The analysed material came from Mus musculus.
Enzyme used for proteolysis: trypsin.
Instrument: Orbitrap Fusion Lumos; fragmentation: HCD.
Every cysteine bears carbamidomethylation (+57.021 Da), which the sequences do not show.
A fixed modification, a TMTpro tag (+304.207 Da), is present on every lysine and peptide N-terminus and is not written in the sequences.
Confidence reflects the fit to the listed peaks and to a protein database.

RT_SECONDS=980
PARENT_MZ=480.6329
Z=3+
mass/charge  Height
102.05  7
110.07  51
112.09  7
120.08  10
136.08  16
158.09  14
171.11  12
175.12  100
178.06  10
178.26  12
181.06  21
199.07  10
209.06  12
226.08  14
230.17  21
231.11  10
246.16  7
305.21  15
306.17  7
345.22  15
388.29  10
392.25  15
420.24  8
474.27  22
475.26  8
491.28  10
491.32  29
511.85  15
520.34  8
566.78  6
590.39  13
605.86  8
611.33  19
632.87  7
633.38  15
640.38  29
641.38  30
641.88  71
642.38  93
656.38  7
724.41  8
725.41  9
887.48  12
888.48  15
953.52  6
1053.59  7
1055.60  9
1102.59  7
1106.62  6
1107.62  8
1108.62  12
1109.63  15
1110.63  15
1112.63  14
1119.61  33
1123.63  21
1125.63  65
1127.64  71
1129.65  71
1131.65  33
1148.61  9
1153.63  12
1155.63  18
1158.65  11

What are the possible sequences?
SVVKQDR
Match confidence: confident

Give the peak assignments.
112.09 imm R-NH3 | 158.09 y1-NH3 | 175.12 y1 | 305.21 whole tag | 392.25 b1 | 491.32 b2 | 511.85 b4++ | 590.39 b3

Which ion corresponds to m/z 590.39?
The signal at m/z 590.39 is annotated b3: the first 3 residues (SVV), charge 1+.